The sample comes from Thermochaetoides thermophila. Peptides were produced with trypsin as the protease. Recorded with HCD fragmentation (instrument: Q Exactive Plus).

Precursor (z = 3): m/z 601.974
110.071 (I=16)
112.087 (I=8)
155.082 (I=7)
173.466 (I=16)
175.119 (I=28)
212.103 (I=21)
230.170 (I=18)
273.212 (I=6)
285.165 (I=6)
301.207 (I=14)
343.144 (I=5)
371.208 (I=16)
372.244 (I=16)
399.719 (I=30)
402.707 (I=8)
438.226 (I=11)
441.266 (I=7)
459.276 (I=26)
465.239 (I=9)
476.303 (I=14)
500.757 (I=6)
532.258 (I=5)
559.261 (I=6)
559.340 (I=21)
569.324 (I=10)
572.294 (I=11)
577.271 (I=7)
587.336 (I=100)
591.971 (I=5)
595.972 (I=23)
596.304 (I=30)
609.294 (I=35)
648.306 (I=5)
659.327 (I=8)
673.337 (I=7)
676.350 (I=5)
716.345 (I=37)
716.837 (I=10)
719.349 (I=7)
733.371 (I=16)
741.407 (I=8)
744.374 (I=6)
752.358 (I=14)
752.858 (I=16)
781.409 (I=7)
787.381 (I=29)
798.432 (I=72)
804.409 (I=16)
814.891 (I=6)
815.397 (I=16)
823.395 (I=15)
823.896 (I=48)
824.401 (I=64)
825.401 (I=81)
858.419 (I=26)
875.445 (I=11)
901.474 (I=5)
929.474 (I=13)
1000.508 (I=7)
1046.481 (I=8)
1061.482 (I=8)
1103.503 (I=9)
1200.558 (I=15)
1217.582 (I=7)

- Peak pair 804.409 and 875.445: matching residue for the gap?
  The match is alanine (A): gap 71.036, residue mass 71.037.

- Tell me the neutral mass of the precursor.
  1802.900 Da. Working: subtract the proton mass 1.00728 from the m/z, then multiply by 3.

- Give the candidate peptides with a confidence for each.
  1. (+229.16)-AASQPGGMAAGSSGNRR, confident

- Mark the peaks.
  imm(R-NH3) 112.087, int PG 155.082, y1 175.119, int PGG 212.103, whole tag 230.170, a1 273.212, b1 301.207, int PGGM 343.144, b2 372.244, y8^2 402.707, y9^2 438.226, b3-H2O 441.266, b3 459.276, y11^2 532.258, a4 559.340, b4-H2O 569.324, y5-NH3 572.294, b4 587.336, precursor-H2O^3 595.972, precursor-NH3^3 596.304, y13^2 609.294, y6-NH3 659.327, y6 676.350, y7-NH3 716.345, y15^2 716.837, y7 733.371, b6 741.407, y16^2 752.358, y16^2 isotope 752.858, b7-NH3 781.409, y8-NH3 787.381, b7 798.432, y8 804.409, b16^2 815.397, y9-NH3 858.419, y9 875.445, a8 901.474, b8 929.474, b9 1000.508, y11-NH3 1046.481, y12-NH3 1103.503, y13-NH3 1200.558, y13 1217.582